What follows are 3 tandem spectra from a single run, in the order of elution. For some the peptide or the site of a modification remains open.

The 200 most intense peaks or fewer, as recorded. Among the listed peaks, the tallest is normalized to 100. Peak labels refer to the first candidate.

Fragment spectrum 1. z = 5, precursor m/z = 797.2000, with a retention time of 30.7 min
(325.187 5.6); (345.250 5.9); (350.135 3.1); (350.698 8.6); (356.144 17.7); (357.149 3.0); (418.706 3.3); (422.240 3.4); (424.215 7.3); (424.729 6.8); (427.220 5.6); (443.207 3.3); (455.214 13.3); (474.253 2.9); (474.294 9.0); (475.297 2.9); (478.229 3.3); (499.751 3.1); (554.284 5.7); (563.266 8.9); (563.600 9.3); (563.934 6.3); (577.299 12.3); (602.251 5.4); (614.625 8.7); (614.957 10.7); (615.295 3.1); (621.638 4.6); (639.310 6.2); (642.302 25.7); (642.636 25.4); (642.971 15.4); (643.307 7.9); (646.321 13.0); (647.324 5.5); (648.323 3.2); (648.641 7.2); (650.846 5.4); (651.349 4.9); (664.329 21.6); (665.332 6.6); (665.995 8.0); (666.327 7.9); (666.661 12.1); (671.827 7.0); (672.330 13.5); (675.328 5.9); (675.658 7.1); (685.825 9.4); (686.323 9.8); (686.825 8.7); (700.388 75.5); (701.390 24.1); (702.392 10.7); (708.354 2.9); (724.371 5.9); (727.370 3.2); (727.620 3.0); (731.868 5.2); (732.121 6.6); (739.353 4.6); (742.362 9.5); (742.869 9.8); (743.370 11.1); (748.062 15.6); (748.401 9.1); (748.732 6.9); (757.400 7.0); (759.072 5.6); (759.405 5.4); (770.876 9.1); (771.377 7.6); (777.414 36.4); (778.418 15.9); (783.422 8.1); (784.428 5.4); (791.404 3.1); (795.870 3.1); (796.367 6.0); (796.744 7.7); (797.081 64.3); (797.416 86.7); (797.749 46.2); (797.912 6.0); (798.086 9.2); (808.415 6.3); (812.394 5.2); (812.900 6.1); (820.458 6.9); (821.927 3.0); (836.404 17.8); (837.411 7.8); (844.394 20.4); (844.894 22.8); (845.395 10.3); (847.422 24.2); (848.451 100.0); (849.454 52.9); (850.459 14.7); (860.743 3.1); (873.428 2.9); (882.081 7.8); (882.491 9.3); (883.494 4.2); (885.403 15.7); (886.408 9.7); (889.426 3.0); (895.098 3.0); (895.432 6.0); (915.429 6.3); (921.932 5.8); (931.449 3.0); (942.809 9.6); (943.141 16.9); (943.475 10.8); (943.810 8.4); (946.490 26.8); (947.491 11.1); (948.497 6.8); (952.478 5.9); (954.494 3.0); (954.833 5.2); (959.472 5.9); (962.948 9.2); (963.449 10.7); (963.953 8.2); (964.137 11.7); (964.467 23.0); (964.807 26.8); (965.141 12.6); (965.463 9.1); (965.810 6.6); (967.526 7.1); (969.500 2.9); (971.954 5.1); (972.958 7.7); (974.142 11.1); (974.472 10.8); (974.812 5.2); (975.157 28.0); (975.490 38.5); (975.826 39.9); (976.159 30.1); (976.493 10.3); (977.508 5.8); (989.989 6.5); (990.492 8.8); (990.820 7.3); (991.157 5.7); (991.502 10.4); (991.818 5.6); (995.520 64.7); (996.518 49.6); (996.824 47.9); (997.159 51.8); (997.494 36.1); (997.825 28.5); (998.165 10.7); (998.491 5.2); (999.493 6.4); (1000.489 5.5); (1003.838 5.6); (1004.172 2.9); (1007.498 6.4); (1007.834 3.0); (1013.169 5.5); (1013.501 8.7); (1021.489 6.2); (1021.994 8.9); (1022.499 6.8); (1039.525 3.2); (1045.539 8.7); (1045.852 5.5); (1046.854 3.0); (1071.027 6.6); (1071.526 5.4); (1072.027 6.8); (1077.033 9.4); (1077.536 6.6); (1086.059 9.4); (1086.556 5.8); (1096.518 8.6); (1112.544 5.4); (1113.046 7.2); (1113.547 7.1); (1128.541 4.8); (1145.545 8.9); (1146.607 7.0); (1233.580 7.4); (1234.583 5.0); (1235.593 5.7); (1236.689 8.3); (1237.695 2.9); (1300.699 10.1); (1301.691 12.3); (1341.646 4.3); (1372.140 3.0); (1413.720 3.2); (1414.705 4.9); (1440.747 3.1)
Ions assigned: 345.25 -> y3 +VVK | 474.29 -> y4 +E | 700.39 -> y6 +PE | 350.70 -> y6++ | 847.42 -> y7 +M(+15.99) | 424.22 -> y7++ | 946.49 -> y8 +V | 931.45 -> y25+++ | 771.38 -> y35^5 | 478.23 -> b4 | 577.30 -> b5 +V | 664.33 -> b6 +S | 777.41 -> b7 +L | 848.45 -> b8 +A | 424.73 -> b8++ | 995.52 -> b9 +F | 783.42 -> y7-CH4SO | 882.49 -> y8-CH4SO | 743.37 -> y14-NH3++ | 646.32 -> b6-H2O | 977.51 -> b9-H2O | 820.46 -> a8 | 967.53 -> a9 | 350.14 -> int GYE | 356.14 -> int PEE | 455.21 -> int PEEV | 554.28 -> int PEEVV | 643.31 -> int PPLN(+0.98)YG | 648.32 -> int PYHHL | 357.15 -> int PEE 13C | 475.30 -> y4 13C | 647.32 -> b6-H2O 13C | 665.33 -> b6 13C | 701.39 -> y6 13C | 702.39 -> y6 13C2 | 778.42 -> b7 13C | 784.43 -> y7-CH4SO 13C | 849.45 -> b8 13C | 850.46 -> b8 13C2 | 883.49 -> y8-CH4SO 13C | 947.49 -> y8 13C | 948.50 -> y8 13C2 | 996.52 -> b9 13C
Sequences that fit: {"KGYEVSLAFPPLN(+0.98)YGGHPYHHLGMPGTIVM(+15.99)PEEVVK at M+1": "likely", "KGYEVSLAFPPLNYGGHPYHHLGMPGTIVM(+15.99)PEEVVK at M+2": "long shot"}
Either deamidation, or the instrument picked a heavier isotope.
Measured neutral mass: 3980.964 Da (M+1 peak)

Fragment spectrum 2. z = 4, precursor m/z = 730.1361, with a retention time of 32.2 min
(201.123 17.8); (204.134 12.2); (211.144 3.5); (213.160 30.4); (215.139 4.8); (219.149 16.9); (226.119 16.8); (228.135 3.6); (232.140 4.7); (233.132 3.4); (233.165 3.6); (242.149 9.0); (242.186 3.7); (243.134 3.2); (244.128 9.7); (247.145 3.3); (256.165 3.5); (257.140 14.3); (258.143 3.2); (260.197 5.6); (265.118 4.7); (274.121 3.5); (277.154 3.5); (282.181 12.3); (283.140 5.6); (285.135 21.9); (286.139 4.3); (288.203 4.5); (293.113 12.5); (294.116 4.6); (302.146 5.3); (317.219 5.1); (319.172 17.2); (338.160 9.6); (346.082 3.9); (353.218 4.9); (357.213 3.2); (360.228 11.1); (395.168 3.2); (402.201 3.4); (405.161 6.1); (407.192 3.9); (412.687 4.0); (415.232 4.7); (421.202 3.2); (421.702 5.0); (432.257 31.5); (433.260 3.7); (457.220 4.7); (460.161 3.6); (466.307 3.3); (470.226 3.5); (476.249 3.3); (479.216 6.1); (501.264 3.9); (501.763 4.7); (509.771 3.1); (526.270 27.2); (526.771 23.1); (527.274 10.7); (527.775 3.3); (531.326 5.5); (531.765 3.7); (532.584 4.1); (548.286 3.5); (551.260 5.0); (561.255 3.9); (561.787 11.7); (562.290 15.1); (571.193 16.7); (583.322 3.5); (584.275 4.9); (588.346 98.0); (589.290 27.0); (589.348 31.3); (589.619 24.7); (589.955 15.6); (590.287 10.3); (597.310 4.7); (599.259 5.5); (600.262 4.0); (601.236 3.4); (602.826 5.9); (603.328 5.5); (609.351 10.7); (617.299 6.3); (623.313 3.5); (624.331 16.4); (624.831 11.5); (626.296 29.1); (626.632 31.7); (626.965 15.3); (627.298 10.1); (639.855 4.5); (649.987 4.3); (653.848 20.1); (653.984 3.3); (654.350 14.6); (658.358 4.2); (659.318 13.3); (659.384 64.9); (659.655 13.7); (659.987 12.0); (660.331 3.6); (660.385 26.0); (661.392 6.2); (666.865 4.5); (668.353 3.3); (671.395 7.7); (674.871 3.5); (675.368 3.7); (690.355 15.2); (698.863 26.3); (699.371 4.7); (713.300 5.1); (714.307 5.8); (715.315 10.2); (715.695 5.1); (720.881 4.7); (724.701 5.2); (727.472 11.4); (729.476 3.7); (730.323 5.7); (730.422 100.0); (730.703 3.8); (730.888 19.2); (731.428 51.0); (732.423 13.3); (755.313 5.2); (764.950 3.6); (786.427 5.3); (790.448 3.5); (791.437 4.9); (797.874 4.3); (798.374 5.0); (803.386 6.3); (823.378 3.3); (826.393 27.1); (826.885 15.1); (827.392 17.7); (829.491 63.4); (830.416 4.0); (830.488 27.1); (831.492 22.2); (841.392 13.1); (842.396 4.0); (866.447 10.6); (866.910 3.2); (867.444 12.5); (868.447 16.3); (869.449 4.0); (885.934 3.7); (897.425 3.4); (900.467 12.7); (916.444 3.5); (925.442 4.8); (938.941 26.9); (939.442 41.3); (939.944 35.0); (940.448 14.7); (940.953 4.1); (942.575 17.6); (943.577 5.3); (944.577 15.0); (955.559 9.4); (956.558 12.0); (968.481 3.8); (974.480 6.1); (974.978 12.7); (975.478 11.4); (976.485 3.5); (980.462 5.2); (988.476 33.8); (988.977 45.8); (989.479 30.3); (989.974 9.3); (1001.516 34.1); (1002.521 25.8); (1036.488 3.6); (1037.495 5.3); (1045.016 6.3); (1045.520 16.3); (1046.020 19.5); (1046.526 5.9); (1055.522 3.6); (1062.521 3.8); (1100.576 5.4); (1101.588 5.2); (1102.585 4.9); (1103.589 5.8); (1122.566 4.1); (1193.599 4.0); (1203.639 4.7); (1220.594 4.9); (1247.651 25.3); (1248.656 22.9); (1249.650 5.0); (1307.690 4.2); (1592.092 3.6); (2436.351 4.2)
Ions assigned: 232.14 -> y2 +GR | 319.17 -> y3 +S | 432.26 -> y4 +L | 531.33 -> y5 +V | 588.35 -> y6 +G | 659.38 -> y7 +A | 829.49 -> y9 +VA | 942.58 -> y10 +L | 285.14 -> b2 +HF | 599.26 -> b5 +ANE | 713.30 -> b6 +N | 841.39 -> b7 +K | 421.20 -> b7++ | 526.27 -> b9++ +PI | 1122.57 -> b10 +A | 561.79 -> b10++ | 1193.60 -> b11 +A | 597.31 -> b11++ | 653.85 -> b12++ +I | 797.87 -> b14++ +C(+47.98)H | 826.39 -> b15++ +G | 551.26 -> b15+++ | 938.94 -> b17++ +PQ | 626.30 -> b17+++ | 988.48 -> b18++ +V | 659.32 -> b18+++ | 1045.02 -> b19++ +L | 302.15 -> y3-NH3 | 415.23 -> y4-NH3 | 338.16 -> b3-H2O | 823.38 -> b7-H2O | 412.69 -> b7-NH3++ | 257.14 -> a2 | 201.12 -> int LS | 211.14 -> int PI | 213.16 -> int VL | 226.12 -> int PQ | 228.14 -> int QV | 242.15 -> int VAA | 256.17 -> int IAA | 258.14 -> int LSG | 282.18 -> int PIA | 283.14 -> int GPQ | 346.08 -> int C(+47.98)HG | 353.22 -> int PIAA | 357.21 -> int GVLS | 617.30 -> int PIAAIC(+47.98) | 286.14 -> b2 13C | 433.26 -> y4 13C | 526.77 -> b9++ 13C | 527.27 -> b9++ 13C2 | 527.78 -> b9++ 13C3 | 562.29 -> b10++ 13C | 589.35 -> y6 13C | 600.26 -> b5 13C | 626.63 -> b17+++ 13C | 626.97 -> b17+++ 13C2 | 627.30 -> b17+++ 13C3 | 654.35 -> b12++ 13C | 659.66 -> b18+++ 13C | 659.99 -> b18+++ 13C2 | 798.37 -> b14++ 13C | 830.49 -> y9 13C | 831.49 -> y9 13C2 | 842.40 -> b7 13C | 939.44 -> b17++ 13C | 939.94 -> b17++ 13C2 | 940.45 -> b17++ 13C3 | 943.58 -> y10 13C | 988.98 -> b18++ 13C | 989.48 -> b18++ 13C2 | 989.97 -> b18++ 13C3
Sequences that fit: {"HFANENKPIAAIC(+47.98)HGPQVLVAAGVLSGR": "very likely"}
Modifications: trioxidation on C13
Matched intensity: 50%
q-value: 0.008
Measured neutral mass: 2916.515 Da
Residues the ladder does not order: H1-F2, A3-E5, P8-I9, C13-H14, P16-Q17, V20-A21, G27-R28

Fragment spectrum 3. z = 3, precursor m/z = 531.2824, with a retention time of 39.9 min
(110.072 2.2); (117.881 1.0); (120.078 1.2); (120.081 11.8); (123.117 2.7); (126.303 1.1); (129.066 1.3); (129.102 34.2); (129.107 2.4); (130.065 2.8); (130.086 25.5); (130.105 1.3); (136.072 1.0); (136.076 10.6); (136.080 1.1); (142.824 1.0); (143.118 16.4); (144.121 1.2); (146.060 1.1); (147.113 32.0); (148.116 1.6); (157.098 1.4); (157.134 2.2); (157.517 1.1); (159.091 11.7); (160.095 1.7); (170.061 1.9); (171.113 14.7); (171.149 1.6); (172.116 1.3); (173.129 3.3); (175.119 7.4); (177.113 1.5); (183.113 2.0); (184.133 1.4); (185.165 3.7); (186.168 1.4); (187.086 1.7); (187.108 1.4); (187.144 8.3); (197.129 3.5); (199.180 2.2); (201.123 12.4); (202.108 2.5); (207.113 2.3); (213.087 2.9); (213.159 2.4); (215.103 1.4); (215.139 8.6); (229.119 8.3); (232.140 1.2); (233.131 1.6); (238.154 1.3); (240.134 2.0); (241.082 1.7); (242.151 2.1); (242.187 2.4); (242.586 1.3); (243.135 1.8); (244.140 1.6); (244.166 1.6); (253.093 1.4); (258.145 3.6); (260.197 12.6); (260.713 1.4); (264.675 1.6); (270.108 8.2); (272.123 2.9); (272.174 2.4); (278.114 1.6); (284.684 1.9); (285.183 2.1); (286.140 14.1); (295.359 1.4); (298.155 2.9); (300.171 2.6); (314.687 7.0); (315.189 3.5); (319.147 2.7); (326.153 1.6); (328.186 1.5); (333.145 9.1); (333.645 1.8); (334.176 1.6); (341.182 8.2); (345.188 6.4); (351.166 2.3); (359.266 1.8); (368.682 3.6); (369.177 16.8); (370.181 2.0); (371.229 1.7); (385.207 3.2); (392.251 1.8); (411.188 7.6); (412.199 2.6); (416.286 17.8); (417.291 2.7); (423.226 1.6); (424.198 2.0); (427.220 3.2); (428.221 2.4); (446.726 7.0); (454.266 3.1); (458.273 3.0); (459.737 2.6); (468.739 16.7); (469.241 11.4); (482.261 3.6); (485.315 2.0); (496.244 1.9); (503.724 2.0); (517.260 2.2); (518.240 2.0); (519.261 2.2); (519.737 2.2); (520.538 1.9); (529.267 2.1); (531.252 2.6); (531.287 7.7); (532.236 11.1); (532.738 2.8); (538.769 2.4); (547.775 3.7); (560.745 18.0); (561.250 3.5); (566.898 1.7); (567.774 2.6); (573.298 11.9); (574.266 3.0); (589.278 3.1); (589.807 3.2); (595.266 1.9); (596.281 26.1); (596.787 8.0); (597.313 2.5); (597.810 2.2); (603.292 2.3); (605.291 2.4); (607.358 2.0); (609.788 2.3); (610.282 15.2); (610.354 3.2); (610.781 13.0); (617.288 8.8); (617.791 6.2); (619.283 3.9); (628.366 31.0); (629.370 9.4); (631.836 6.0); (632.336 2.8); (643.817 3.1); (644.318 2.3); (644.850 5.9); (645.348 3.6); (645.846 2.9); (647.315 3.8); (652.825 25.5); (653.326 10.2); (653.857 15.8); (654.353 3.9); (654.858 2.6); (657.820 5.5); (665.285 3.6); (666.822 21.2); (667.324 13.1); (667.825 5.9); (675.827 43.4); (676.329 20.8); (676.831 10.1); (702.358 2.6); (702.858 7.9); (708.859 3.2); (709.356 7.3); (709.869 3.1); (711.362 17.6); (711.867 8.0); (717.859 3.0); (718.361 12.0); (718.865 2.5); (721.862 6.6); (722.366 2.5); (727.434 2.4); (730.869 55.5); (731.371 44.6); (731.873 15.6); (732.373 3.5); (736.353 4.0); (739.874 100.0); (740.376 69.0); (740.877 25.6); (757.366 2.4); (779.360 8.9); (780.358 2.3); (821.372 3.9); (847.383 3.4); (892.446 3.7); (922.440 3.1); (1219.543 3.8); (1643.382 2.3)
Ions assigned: 147.11 -> y1 +K | 260.20 -> y2 +I | 359.27 -> y3 +V | 416.29 -> y4 +G | 628.37 -> y6 +PD | 314.69 -> y6++ | 727.43 -> y7 +V | 547.78 -> y10++ +E(+37.95)VT | 597.31 -> y11++ +V | 653.86 -> y12++ +I | 711.36 -> y13++ +D | 739.87 -> y14++ +G | 171.11 -> b2 +IG | 286.14 -> b3 +D | 665.29 -> b6 +IVE(+37.95) | 129.10 -> y1-H2O | 130.09 -> y1-NH3 | 242.19 -> y2-H2O | 610.35 -> y6-H2O | 538.77 -> y10-H2O++ | 644.85 -> y12-H2O++ | 702.36 -> y13-H2O++ | 730.87 -> y14-H2O++ | 847.38 -> b8-H2O | 143.12 -> a2 | 258.15 -> a3 | 157.10 -> int GV | 173.13 -> int VT-CO | 183.11 -> int VT-H2O | 185.17 -> int IV-CO | 197.13 -> int VP | 201.12 -> int VT | 213.09 -> int PD | 213.16 -> int IV | 229.12 -> int DI | 270.11 -> int PDG | 272.12 -> int DGV | 328.19 -> int DIV | 369.18 -> int VPDG | 385.21 -> int GDIV | 482.26 -> int PDGVI | 144.12 -> a2 13C | 148.12 -> y1 13C | 172.12 -> b2 13C | 315.19 -> y6++ 13C | 370.18 -> int VPDG 13C | 417.29 -> y4 13C | 597.81 -> y11++ 13C | 629.37 -> y6 13C | 645.35 -> y12-H2O++ 13C | 645.85 -> y12-H2O++ 13C2 | 654.35 -> y12++ 13C | 654.86 -> y12++ 13C2 | 711.87 -> y13++ 13C | 731.37 -> y14-H2O++ 13C | 731.87 -> y14-H2O++ 13C2 | 732.37 -> y14-H2O++ 13C3 | 740.38 -> y14++ 13C | 740.88 -> y14++ 13C2
Sequences that fit: {"IGDIVEVTVPDGVIK with a calcium ion in place of two protons (+37.947 Da); the site is not settled": "very likely"}
Measured neutral mass: 1590.825 Da

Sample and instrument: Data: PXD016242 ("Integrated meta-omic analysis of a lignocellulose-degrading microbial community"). Conditions of this sample: organism: SEM1b microbial consortium (Ruminiclostridium thermocellum, Coprothermobacter proteolyticus, Methanothermobacter thermautotrophicus and others); material: cells from culture; medium: spruce cellulose medium; time: 13 h. Digestion: trypsin. Fragmentation was carried out by HCD, with Q Exactive as the instrument.